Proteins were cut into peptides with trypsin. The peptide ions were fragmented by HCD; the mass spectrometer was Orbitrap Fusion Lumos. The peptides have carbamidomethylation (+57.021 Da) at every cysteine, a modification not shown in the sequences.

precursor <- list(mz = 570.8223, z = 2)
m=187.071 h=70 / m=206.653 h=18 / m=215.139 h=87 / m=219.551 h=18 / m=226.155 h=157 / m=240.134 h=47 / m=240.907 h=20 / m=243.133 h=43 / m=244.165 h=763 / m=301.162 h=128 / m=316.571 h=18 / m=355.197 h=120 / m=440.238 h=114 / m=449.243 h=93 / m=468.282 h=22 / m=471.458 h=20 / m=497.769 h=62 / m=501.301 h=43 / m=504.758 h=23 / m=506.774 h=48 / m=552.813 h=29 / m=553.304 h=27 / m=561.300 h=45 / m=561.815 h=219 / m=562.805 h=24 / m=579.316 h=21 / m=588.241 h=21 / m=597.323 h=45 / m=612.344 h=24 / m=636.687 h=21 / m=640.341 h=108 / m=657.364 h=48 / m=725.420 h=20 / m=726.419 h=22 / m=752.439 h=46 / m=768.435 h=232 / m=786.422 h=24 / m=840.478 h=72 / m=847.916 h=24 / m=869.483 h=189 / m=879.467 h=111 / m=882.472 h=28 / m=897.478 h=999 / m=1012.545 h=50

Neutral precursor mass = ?
First m/z − 1.00728, then × 2: 1139.630 Da.

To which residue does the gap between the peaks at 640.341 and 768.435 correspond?
Gap: 128.094 | Match: lysine (K) | Residue mass: 128.095

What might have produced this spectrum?
* SGRPLEKEPK (very high)

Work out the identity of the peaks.
int. LE-28 215.14 | y2-18 226.16 | int. LE 243.13 | y2 244.17 | b3 301.16 | y3-18 355.20 | b8-18^2 440.24 | b8^2 449.24 | int. PLEK 468.28 | b9^2 497.77 | y4 501.30 | prec-18^2 561.82 | int. PLEKE 597.32 | a6 612.34 | b6 640.34 | y6-18 725.42 | b7 768.44 | y7 840.48 | a8 869.48 | b8-18 879.47 | b8 897.48